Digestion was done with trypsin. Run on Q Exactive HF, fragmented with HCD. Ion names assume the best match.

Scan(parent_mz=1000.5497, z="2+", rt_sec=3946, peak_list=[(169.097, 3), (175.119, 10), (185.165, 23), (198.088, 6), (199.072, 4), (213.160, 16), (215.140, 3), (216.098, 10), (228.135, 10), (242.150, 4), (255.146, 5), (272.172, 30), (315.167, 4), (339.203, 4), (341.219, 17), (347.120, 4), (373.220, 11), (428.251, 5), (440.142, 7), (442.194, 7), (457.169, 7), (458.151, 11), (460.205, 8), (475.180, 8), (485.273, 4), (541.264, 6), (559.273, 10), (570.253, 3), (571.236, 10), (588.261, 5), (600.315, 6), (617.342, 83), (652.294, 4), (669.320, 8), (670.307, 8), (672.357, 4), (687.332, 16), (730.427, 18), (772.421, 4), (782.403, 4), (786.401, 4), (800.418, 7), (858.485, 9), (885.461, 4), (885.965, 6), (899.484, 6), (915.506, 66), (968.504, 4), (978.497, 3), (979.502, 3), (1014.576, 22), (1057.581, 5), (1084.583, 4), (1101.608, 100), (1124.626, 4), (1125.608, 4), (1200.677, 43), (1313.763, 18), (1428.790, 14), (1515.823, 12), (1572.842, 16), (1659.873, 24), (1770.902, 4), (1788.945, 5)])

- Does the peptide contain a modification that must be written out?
  None to report.

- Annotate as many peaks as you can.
  y1 175.119
a2 185.165
internal-QS-H2O 198.088
b2 213.160
internal-QS 216.098
internal-VQ 228.135
internal-QL 242.150
y2-NH3 255.146
y2 272.172
internal-VQS 315.167
internal-QLP 339.203
b3 341.219
internal-SGSD 347.120
y3 373.220
b4 428.251
b5 485.273
y5-NH3 600.315
y5 617.342
b7-H2O 669.320
b7-NH3 670.307
b7 687.332
y6 730.427
a8 772.421
b8-H2O 782.403
b8 800.418
y7 858.485
y17-H2O(2+) 885.461
y17-NH3(2+) 885.965
b9 899.484
y8 915.506
b10-H2O 968.504
y9 1014.576
y10-NH3 1084.583
y10 1101.608
y11 1200.677
y12 1313.763
y13 1428.790
y14 1515.823
y15 1572.842
y16 1659.873
y17-NH3 1770.902

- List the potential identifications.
  IVQSGSDLVSVGQLPFTPR
Assignment confidence: 99%
Not ruled out: nothing close

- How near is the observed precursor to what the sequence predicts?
  The theoretical value, m/z 1000.5442, yields a relative error of +5.5 ppm.